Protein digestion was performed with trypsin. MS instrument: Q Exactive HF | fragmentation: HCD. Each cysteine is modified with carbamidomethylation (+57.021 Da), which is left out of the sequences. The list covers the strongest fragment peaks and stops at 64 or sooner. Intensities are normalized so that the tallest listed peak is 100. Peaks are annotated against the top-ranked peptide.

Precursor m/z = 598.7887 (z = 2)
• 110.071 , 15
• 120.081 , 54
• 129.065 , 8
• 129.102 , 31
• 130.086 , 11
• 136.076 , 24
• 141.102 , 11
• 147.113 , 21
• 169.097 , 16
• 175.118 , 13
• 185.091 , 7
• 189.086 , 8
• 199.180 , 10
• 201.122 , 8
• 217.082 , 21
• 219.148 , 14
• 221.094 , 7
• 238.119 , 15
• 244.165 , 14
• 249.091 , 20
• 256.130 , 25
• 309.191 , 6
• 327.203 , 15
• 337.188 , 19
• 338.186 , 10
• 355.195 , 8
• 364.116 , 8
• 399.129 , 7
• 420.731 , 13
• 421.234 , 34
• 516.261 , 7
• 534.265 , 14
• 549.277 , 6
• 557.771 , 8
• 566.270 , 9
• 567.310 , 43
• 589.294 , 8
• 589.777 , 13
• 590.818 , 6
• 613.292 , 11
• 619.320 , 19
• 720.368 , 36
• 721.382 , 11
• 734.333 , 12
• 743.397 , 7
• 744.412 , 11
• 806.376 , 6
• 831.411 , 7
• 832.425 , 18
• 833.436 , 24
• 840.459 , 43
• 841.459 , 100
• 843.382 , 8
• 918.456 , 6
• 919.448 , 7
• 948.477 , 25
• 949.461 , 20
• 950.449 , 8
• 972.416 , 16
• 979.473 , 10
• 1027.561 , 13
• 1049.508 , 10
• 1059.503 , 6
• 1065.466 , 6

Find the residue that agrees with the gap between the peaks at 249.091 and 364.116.
The residue mass of aspartate (D) is 115.027, which matches the gap of 115.025.

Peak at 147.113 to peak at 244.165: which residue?
It works out to 97.052, which fits proline (P) (residue mass 97.053).

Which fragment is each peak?
y1 +K	147.113
y2 +P	244.165
y5 +FNN	619.320
y6 +T	720.368
y8 +DL	948.477
b2 +M(ox)T	249.091
b3 +D	364.116
y1-H2O	129.102
y1-NH3	130.086
y9-H2O^2	516.261
b2-CH4SO	185.091
a2	221.094
prec-H2O^2	589.777
F immonium	120.081

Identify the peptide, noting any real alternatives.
{"M(ox)TDLTFNNPK": 0.90}

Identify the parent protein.
Translation initiation factor eIF2B subunit gamma (eif2b3, A0A8D3BS40), residues 16 to 25; number of other genes with the same peptide: 1.

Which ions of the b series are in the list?
b2 and b3.